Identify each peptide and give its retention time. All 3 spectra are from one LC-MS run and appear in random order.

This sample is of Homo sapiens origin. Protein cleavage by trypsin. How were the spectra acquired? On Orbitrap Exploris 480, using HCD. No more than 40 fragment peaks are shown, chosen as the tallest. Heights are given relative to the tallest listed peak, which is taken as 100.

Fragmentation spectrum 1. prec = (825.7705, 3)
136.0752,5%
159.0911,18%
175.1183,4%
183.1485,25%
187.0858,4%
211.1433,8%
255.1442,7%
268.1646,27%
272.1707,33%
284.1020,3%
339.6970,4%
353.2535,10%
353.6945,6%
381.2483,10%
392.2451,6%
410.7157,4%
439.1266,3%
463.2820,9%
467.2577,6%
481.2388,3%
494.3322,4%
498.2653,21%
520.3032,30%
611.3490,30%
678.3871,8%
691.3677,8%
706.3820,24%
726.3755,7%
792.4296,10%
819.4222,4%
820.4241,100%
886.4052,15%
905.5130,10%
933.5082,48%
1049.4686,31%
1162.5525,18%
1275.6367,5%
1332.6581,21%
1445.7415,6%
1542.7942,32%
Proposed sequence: [TMTpro]-SAGWNIPIGLLYC[Carbamidomethyl]DLPEPR
How sure: very high
Explained peaks: Imm-Y 136.0752; Imm-W 159.0911; y1 175.1183; internal IP-CO 183.1485; internal IP 211.1433; y2-NH3 255.1442; internal PIG 268.1646; y2 272.1707; internal IPIG 381.2483; b1 392.2451; internal YC[Carbamidomethyl]D 439.1266; b2 463.2820; y4-NH3 481.2388; internal PIGLL 494.3322; y4 498.2653; b3 520.3032; y5 611.3490; a4 678.3871; b4 706.3820; y6 726.3755; a5 792.4296; b5 820.4241; y7 886.4052; a6 905.5130; b6 933.5082; y8 1049.4686; y9 1162.5525; y10 1275.6367; y11 1332.6581; y12 1445.7415; y13 1542.7942
Elution time: 104.8 minutes

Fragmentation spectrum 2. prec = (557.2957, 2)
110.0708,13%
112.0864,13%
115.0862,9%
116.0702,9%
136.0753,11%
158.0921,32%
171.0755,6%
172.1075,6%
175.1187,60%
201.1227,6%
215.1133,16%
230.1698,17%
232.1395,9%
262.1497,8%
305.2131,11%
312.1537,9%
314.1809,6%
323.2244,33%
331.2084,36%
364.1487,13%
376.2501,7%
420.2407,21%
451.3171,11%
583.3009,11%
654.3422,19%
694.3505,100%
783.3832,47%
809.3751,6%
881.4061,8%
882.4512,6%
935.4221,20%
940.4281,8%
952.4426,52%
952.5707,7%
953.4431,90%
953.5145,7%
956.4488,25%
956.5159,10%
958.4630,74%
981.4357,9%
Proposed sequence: [TMTpro]-DYAEVGR
How sure: very high
Explained peaks: Imm-R-NH3 112.0864; Imm-Y 136.0753; y1-NH3 158.0921; y1 175.1187; y2-NH3 215.1133; y2 232.1395; whole tag 305.2131; y3-NH3 314.1809; y3 331.2084; internal YAE 364.1487; b1 420.2407; b2 583.3009; b3 654.3422; y6 694.3505; b4 783.3832; b5 882.4512
Elution time: 36.1 minutes

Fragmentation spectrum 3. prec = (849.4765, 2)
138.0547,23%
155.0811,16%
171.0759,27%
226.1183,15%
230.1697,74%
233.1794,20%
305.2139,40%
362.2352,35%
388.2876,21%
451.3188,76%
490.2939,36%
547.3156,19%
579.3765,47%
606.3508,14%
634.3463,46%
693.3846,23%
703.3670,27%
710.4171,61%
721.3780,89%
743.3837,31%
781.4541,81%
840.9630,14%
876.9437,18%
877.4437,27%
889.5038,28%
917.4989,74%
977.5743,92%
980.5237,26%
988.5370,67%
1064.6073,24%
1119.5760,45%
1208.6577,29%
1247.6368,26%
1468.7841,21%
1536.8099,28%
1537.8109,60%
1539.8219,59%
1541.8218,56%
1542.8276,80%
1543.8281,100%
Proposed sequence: [TMTpro]-GQGSSPVAMQK[TMTpro]
How sure: very high
Explained peaks: whole tag 305.2139; b1 362.2352; y1 451.3188; b2 490.2939; b3 547.3156; y2 579.3765; a4 606.3508; b4 634.3463; y3-NH3 693.3846; b5-H2O 703.3670; y3 710.4171; b5 721.3780; y4 781.4541; prec-NH3^2 840.9630; a7 889.5038; b7 917.4989; y6 977.5743; b8 988.5370; y7 1064.6073; b9 1119.5760; y9 1208.6577; b10 1247.6368
Elution time: 49.1 minutes